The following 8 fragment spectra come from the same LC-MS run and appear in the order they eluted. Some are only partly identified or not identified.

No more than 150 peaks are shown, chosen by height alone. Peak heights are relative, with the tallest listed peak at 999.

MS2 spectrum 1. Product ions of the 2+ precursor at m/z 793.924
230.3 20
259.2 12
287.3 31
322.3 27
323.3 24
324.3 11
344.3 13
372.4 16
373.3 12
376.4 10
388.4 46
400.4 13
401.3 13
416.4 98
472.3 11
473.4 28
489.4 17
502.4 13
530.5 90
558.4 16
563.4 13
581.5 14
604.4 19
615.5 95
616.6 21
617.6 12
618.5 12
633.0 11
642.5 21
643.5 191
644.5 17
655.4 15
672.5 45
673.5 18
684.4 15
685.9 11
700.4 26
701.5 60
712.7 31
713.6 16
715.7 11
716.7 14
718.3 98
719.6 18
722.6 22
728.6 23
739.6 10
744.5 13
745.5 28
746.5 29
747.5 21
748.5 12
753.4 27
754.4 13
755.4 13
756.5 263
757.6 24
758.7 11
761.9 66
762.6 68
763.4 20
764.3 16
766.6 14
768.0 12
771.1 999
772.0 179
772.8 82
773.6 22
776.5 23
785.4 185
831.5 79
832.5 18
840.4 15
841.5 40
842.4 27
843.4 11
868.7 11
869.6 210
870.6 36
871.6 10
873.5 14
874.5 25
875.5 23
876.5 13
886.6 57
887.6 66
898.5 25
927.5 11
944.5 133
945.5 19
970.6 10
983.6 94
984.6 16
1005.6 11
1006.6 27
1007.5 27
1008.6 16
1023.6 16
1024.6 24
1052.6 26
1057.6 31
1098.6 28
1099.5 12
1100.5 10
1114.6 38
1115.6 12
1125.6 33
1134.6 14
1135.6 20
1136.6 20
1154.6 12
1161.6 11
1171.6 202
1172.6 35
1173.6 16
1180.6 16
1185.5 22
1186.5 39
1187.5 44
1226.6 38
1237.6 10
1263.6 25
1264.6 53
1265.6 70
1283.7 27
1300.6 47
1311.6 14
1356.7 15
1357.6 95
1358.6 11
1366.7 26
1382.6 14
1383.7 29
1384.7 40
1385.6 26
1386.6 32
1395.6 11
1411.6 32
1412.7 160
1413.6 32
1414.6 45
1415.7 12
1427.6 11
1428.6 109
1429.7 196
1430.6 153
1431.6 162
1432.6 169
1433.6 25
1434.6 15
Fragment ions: 756.5 [b6]; 869.6 [b7]; 1171.6 [y11]; 643.5 [b5]; 1412.7 [b12]; 944.5 [y8]; 416.4 [b2 or y7²⁺]; 718.3 [y6]; 615.5 [a5]; 983.6 [b8]; 530.5 [b4]; 831.5 [y7]; 1300.6 [y12]; 388.4 [a2]; 1114.6 [y10]; 1226.6 [b10]; 870.6 [b7+i]; 1172.6 [y11+i]; 1413.6 [b12+i]; 287.3 [b1]; 1057.6 [y9]; 473.4 [b3]; 1098.6 [b9]; 700.4 [y6-H2O]; 757.6 [b6+i]; 945.5 [y8+i]; 832.5 [y7+i]; 644.5 [b5+i]; 984.6 [b8+i]; 1099.5 [b9+i]; 1115.6 [y10+i]
Possible peptides: {"[TMT6plex]-GEGGILINS[Formyl]QGER": "90%"}

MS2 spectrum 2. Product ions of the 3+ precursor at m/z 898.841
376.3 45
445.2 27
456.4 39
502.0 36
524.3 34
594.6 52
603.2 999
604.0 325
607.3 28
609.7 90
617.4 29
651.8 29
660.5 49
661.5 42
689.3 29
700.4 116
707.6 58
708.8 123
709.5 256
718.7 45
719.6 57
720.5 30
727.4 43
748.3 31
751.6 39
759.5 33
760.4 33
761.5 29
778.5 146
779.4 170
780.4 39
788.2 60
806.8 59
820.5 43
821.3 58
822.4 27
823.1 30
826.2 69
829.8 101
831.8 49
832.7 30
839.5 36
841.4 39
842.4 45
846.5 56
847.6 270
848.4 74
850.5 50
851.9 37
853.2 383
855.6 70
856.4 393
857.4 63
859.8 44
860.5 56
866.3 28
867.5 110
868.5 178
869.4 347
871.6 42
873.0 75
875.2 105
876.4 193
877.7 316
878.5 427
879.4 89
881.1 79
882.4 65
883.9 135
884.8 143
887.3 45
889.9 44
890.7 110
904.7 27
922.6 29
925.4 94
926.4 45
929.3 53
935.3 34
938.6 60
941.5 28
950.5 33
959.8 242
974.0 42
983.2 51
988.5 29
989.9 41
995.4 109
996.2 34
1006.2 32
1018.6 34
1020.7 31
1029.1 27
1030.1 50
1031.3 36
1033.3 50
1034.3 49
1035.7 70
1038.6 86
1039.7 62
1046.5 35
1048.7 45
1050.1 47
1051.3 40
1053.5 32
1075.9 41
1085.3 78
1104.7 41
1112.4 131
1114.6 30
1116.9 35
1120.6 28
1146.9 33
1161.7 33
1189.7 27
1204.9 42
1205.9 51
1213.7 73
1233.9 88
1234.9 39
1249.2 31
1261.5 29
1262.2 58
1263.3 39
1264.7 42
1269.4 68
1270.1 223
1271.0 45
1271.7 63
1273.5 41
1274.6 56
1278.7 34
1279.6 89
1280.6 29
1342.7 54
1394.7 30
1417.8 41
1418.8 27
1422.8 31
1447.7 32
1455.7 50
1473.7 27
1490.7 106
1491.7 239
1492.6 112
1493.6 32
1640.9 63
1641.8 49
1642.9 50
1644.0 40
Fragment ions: 603.2 [y7²⁺]; 847.6 [y6]; 778.5 [b6]; 700.4 [y5-H2O]; 1490.7 [b14]; 1038.6 [y17²⁺]; 848.4 [y6+i]; 376.3 [y1]; 1278.7 [b12]; 617.4 [y4]; 1120.6 [b10]
Possible peptides: {"[TMT6plex]-GSVFSAPSASGTPN[Deamidated]K[TMT6plex]ETAGLK[TMT6plex]": "98%"}

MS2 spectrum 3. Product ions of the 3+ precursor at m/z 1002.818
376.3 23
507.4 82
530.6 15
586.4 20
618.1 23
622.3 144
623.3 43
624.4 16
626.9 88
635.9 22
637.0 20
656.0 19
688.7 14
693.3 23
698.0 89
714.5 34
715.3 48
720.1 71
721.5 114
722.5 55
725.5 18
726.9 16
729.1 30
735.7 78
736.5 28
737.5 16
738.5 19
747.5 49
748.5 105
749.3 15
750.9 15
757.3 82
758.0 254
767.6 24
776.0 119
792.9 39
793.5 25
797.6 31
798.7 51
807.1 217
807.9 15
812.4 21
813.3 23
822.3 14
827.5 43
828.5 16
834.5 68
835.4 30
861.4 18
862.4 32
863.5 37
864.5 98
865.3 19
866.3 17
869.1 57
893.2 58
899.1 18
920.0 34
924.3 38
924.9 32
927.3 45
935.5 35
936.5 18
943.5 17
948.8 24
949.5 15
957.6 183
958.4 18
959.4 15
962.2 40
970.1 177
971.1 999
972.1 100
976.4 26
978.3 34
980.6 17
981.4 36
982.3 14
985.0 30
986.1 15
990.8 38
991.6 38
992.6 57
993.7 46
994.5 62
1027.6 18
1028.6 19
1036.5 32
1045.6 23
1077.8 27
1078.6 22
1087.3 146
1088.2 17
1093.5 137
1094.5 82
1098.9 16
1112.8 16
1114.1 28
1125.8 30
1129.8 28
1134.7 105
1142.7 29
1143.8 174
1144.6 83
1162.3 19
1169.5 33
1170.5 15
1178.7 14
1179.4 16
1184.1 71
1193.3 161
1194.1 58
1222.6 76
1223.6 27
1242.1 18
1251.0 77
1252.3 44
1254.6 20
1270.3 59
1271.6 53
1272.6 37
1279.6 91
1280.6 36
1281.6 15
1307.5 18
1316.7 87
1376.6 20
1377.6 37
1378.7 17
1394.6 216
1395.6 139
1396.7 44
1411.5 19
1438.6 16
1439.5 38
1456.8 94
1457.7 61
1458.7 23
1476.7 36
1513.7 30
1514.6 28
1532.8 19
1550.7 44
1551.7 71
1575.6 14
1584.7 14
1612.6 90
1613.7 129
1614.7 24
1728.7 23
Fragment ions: 807.1 [b11²⁺]; 1394.6 [y11]; 957.6 [b14²⁺]; 1143.8 [b18²⁺]; 1193.3 [b19²⁺]; 1087.3 [b17²⁺]; 622.3 [y3]; 1395.6 [y11+i]; 1093.5 [y8]; 776.0 [y13²⁺]; 721.5 [y4]; 1134.7 [b18-H2O²⁺]; 864.5 [b12²⁺]; 1279.6 [y10]; 1612.6 [b11]; 698.0 [y11²⁺]; 757.3 [b10²⁺]; 1094.5 [y8+i]; 1222.6 [y9]; 834.5 [y5]; 722.5 [y4+i]; 747.5 [y12²⁺]; 1550.7 [y13]; 623.3 [y3+i]; 1439.5 [b9-NH3]; 1280.6 [y10+i]; 935.5 [y6]; 1169.5 [b7]; 1036.5 [b16²⁺]; 1513.7 [b10]; 835.4 [y5+i]; 1514.6 [b10+i]; 1223.6 [y9+i]; 376.3 [y1]; 812.4 [b5]; 1376.6 [y11-H2O]; 936.5 [y6+i]; 1170.5 [b7+i]
Possible peptides: {"[TMT6plex]-HTQESC[Nethylmaleimide]ETWGVN[Deamidated]GETGTLVDMK[TMT6plex]": "95%"}

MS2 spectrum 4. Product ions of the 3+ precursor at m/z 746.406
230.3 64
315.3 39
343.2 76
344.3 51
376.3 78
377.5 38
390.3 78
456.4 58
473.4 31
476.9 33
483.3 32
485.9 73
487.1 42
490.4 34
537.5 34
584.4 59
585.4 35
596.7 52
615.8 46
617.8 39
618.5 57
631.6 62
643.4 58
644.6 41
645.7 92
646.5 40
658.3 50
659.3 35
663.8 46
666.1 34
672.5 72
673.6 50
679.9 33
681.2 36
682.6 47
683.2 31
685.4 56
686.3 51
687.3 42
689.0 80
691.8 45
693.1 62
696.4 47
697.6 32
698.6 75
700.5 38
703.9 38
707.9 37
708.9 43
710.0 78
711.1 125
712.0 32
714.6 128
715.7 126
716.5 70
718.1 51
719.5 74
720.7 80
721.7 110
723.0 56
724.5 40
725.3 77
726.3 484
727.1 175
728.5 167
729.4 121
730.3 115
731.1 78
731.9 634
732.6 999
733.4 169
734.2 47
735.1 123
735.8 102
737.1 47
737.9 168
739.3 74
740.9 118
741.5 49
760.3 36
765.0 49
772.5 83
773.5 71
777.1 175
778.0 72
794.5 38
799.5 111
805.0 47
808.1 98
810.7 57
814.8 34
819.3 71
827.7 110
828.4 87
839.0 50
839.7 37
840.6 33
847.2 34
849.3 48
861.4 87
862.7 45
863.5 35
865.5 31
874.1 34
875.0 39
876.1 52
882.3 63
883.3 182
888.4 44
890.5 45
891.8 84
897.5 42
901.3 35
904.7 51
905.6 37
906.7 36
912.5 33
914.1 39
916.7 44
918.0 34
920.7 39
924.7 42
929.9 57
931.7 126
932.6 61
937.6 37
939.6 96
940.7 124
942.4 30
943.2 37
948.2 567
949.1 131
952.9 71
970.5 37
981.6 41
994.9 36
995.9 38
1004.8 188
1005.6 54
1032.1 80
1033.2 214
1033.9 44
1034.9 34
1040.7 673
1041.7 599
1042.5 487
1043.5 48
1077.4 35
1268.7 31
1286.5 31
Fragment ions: 732.6 [y4]; 948.2 [y14²⁺]; 777.1 [y11²⁺]; 733.4 [y4+i]; 728.5 [y10²⁺]; 931.7 [b14²⁺]; 827.7 [y12²⁺]; 645.7 [b9²⁺]; 861.4 [y5]; 891.8 [y13²⁺]; 689.0 [b10²⁺]; 376.3 [y1]; 343.2 [b1]; 584.4 [b3]; 456.4 [b2]; 618.5 [y3]; 685.4 [b4]; 490.4 [y2]
Possible peptides: {"[TMT6plex]-IIQTPGLWESENQNK[TMT6plex] with a sodium ion in place of a proton (+21.982 Da); the site is not settled": "90%"}

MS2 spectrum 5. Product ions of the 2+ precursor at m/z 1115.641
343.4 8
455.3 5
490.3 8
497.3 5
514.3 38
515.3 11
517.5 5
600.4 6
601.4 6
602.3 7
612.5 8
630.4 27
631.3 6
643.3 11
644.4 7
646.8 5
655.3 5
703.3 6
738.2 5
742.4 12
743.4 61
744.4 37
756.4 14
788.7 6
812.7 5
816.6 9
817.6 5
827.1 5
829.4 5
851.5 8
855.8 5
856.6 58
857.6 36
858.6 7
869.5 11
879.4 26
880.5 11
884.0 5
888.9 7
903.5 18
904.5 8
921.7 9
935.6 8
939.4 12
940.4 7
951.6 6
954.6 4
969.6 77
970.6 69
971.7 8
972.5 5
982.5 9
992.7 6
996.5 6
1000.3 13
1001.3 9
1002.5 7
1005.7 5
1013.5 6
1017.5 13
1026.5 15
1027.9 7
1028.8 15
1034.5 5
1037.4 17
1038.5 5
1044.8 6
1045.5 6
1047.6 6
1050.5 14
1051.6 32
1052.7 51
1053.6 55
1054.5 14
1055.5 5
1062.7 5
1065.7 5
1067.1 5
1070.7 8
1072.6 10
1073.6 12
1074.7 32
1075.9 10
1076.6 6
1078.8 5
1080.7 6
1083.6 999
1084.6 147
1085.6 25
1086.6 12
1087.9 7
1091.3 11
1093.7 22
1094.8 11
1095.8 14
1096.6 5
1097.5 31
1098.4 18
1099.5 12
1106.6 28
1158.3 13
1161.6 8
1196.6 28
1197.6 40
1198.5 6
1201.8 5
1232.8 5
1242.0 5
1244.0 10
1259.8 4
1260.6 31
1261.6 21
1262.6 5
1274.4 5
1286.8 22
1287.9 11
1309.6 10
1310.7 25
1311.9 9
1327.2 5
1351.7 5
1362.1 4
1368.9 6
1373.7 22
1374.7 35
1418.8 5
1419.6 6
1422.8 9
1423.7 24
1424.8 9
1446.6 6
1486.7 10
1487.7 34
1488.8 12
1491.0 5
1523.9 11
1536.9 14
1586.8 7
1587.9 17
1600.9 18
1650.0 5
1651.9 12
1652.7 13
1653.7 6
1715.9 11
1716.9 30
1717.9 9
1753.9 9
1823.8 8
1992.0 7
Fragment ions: 969.6 [b7]; 743.4 [b5]; 856.6 [b6]; 514.3 [y4]; 744.4 [b5+i]; 857.6 [b6+i]; 1487.7 [b11]; 1260.6 [y10]; 630.4 [b4]; 879.4 [y7]; 1373.7 [y11]; 1261.6 [y10+i]; 1488.8 [b11+i]; 515.3 [y4+i]; 880.5 [y7+i]; 631.3 [b4+i]
Possible peptides: {"[TMT6plex]-LSSLIILM[Oxidation]PHHVEPLER selected as M+1": "85%"}

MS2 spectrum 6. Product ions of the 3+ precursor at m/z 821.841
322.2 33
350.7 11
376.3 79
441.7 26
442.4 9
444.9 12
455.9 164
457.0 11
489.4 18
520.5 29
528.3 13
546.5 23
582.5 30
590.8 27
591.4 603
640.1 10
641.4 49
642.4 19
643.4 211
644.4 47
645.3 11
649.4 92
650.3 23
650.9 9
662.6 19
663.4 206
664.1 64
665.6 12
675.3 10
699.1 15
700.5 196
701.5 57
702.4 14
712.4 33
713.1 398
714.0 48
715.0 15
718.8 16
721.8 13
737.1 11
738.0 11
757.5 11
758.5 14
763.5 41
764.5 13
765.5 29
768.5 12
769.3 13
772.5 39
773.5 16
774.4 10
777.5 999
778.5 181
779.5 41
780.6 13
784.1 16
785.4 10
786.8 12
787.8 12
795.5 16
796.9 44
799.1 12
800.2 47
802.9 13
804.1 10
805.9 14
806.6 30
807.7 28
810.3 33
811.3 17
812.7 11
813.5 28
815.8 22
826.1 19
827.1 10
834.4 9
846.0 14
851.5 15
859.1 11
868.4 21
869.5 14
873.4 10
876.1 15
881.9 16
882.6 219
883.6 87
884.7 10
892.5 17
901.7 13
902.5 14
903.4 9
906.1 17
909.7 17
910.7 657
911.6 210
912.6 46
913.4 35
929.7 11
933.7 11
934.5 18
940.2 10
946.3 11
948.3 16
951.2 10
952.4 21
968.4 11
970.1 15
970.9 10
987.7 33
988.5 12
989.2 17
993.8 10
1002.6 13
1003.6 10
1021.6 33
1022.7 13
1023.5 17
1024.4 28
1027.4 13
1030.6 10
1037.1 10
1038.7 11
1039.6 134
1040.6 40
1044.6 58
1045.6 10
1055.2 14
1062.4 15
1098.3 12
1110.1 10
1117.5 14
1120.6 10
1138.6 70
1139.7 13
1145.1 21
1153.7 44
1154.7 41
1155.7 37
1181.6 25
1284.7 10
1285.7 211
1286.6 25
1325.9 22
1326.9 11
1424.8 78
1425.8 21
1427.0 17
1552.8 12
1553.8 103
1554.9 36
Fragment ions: 777.5 [b10²⁺]; 910.7 [y7]; 713.1 [b9²⁺]; 882.6 [b12²⁺]; 643.4 [y4]; 911.6 [y7+i]; 663.4 [b8²⁺]; 700.5 [y5]; 455.9 [y7²⁺]; 1039.6 [y8]; 1553.8 [b10]; 376.3 [y1]; 1424.8 [b9]; 1138.6 [y9]; 1044.6 [b16²⁺]; 644.4 [y4+i]; 1040.6 [y8+i]; 1554.9 [b10+i]; 987.7 [b5]; 322.2 [y4²⁺]; 1021.6 [y8-H2O]; 520.5 [y8²⁺]; 813.5 [y6]; 546.5 [y3]; 1325.9 [b8]; 1425.8 [b9+i]; 1022.7 [y8-H2O+i]; 1139.7 [y9+i]; 1326.9 [b8+i]
Possible peptides: {"[TMT6plex]-K[TMT6plex]MGLVD[Dehydrated]QLVEPLGPGIK[TMT6plex]": "85%"}

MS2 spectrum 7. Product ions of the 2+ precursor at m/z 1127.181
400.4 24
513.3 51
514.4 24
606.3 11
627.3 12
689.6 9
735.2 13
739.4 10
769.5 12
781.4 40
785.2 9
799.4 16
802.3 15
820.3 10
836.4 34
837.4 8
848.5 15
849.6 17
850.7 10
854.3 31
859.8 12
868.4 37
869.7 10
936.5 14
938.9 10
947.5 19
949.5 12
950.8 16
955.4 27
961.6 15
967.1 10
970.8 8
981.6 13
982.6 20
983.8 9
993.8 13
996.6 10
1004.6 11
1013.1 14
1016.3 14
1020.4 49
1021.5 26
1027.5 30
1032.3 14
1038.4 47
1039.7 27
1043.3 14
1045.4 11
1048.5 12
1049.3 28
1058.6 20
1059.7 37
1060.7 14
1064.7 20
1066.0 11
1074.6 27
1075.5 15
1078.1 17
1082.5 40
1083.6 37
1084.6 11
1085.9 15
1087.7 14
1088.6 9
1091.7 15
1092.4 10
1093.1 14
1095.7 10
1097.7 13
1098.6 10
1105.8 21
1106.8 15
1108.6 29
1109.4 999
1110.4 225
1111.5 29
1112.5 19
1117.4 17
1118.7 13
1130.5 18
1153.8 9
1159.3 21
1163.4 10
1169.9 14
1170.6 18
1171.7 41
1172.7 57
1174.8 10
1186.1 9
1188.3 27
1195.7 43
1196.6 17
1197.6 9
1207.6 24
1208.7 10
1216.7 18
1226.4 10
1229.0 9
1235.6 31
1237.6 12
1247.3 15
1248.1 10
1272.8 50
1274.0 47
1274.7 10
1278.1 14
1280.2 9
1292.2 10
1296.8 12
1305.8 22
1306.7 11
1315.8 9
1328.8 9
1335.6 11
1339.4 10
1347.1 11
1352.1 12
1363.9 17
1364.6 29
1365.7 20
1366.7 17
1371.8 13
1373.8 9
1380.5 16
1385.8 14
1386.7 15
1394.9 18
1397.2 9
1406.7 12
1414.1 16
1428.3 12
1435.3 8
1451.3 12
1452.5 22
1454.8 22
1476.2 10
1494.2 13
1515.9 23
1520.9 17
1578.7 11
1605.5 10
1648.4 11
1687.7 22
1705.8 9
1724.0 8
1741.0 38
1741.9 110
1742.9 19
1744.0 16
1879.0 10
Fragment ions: 513.3 [b3]; 1272.8 [y9]; 1171.7 [y8]; 1741.0 [y13]; 868.4 [b6]; 1074.6 [y7]; 400.4 [b2]; 1075.5 [y7+i]
Possible peptides: {"[TMT6plex]-GLLPEELTPLILETQ[Deamidated]K[TMT6plex]": "80%"}

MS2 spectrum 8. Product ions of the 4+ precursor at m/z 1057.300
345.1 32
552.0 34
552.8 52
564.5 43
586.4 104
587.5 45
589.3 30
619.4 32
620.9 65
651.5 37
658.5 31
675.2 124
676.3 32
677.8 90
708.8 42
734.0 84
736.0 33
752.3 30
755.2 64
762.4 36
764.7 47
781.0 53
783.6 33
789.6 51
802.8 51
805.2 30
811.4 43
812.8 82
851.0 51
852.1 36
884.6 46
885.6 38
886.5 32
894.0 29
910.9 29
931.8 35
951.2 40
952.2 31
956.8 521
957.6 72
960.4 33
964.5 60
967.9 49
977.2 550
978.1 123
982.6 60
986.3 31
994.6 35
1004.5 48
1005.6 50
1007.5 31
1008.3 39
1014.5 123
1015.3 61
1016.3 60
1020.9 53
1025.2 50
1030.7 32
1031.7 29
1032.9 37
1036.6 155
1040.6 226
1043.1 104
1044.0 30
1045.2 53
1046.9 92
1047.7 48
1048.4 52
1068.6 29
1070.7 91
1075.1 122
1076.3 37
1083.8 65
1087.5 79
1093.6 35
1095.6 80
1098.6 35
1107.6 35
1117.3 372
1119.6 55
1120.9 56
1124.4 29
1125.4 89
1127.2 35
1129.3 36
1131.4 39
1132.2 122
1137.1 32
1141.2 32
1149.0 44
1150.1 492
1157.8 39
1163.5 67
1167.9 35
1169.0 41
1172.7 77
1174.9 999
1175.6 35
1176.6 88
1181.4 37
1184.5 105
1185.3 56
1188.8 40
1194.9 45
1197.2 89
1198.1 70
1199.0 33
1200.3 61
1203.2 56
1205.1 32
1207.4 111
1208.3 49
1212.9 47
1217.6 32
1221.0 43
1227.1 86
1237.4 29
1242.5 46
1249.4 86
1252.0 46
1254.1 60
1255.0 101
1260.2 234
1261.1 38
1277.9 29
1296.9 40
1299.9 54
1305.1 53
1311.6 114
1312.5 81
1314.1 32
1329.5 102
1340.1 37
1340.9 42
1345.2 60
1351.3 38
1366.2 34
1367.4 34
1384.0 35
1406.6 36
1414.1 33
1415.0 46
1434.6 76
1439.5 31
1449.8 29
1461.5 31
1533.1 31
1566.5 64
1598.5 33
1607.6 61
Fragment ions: 977.2 [b14²⁺]; 675.2 [y6]; 1075.1 [b16²⁺]; 1311.6 [b20²⁺ or y11-H2O]; 1329.5 [y11]; 1255.0 [b19²⁺]; 677.8 [b8²⁺]; 1197.2 [b18²⁺]; 734.0 [b9²⁺]; 1087.5 [y9]; 345.1 [b1]; 676.3 [y6+i]
Possible peptides: {"[TMT6plex]-DLK[TMT6plex]PTNILLGDEGQPVLMDLGSMNQAC[Nethylmaleimide]IQVEGSR selected as M+1": "65%", "[TMT6plex]-DLK[TMT6plex]PTNILLGDEGQ[Deamidated]PVLMDLGSMNQAC[Nethylmaleimide]IQVEGSR": "10%"}
The extra dalton could be deamidation or an isotope peak.

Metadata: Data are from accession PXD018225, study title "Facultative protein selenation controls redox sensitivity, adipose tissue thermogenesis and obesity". The material is from Mus musculus. The proteins were cleaved with trypsin. Peptides were fragmented with CID and the spectra were recorded on LTQ Orbitrap Velos. Fragment masses are of low resolution, good to about 0.5 m/z.